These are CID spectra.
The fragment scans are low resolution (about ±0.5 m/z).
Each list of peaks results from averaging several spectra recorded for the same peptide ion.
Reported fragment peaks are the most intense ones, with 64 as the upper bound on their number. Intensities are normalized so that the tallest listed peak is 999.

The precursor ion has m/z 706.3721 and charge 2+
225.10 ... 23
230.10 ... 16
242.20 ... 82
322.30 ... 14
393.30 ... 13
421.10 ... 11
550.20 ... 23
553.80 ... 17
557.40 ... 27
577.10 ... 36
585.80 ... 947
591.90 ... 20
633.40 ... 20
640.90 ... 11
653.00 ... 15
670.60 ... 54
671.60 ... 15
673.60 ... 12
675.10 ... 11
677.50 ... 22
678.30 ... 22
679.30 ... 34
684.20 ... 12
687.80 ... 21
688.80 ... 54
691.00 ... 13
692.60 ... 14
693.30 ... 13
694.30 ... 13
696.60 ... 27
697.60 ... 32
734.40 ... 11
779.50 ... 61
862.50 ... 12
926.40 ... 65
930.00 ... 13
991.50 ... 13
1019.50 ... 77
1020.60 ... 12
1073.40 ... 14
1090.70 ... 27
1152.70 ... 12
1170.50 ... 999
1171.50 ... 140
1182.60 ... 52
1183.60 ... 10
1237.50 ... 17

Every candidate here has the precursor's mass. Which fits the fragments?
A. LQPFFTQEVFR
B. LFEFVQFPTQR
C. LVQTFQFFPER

A, namely LQPFFTQEVFR.

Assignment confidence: 99%
Fragment annotation: b2-NH3+ (225.10), b2+ (242.20), y4+ (550.20), y9++ (585.80), y6+ (779.50), y7+ (926.40), b9+ (1090.70), y9+ (1170.50), y9+ isotope (1171.50)